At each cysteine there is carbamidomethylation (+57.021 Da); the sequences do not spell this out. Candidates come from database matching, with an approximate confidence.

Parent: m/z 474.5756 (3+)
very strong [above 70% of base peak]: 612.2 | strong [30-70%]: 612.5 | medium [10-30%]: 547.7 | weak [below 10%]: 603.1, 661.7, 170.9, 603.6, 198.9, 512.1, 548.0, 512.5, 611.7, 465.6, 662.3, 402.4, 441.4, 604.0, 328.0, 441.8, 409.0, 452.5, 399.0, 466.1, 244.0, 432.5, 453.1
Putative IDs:
1. VVEAAAQSQEPHR, near certain
Modified residues: none
Formula: C59H96N20O21
Monoisotopic mass: 1420.7059 Da
Matched intensity: 60%
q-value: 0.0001
Measured neutral mass: 1420.705 Da
Residues whose order the peaks leave open: A5-R13
Interpreted peaks: {"a2": 170.9, "b2": 198.9, "y9 2+": 512.1, "y10 2+": 547.7, "y11-H2O 2+": 603.1, "y11 2+": 612.2, "y12 2+": 661.7}

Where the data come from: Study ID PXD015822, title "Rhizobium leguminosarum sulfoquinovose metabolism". The origin of the sample is Rhizobium cf. leguminosarum. Proteolysis was carried out with trypsin. The spectra come from LTQ Orbitrap Elite, and fragmentation was by CID. MS2 resolution: low (0.5 m/z tolerance).